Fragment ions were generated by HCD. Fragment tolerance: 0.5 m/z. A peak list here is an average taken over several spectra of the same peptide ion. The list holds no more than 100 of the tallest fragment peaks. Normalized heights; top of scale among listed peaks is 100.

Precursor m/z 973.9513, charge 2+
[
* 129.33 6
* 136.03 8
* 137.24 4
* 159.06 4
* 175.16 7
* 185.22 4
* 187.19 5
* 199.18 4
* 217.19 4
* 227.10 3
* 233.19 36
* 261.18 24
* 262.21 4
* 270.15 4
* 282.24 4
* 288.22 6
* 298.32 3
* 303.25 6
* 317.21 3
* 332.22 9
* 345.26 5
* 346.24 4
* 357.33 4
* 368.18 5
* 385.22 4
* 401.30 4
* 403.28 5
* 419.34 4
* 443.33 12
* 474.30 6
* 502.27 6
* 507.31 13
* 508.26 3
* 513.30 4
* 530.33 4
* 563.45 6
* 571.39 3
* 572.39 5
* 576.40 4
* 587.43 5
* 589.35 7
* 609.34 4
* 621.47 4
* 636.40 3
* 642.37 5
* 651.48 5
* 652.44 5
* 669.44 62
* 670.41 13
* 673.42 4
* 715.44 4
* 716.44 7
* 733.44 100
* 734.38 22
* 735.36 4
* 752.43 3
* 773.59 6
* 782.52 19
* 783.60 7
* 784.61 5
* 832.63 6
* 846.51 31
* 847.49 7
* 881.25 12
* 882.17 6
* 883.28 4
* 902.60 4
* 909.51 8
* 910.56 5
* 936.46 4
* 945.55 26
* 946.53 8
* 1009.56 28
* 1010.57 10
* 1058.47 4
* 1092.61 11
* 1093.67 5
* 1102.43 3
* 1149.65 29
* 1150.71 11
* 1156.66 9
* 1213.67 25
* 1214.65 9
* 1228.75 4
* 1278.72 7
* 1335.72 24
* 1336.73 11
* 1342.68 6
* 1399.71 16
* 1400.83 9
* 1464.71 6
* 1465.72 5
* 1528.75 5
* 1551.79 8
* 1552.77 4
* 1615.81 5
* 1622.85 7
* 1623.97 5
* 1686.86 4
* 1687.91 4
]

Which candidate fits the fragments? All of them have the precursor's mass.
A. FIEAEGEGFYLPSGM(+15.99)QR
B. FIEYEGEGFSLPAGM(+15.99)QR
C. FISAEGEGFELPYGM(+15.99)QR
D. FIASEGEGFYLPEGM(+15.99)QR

Candidate D: FIASEGEGFYLPEGM(+15.99)QR.

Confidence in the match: 0.99
Peak labels:
mz,ion
733.44,y6
233.19,a2
846.51,y7
1009.56,y8
1213.67,y10
261.18,b2
734.38,b7
1399.71,y12
507.31,y4
1010.57,y8 isotope
1156.66,y9
332.22,b3
1400.83,y12 isotope
1214.65,b11
175.16,y1
847.49,y7 isotope
1342.68,y11
303.25,y2
1615.81,y14
1528.75,y13
587.43,b6-H2O
1686.86,y15
401.30,b4-H2O
735.36,b7 isotope
1687.91,y15 isotope
715.44,y6-H2O
419.34,b4
530.33,b5-H2O
508.26,y4 isotope
636.40,y5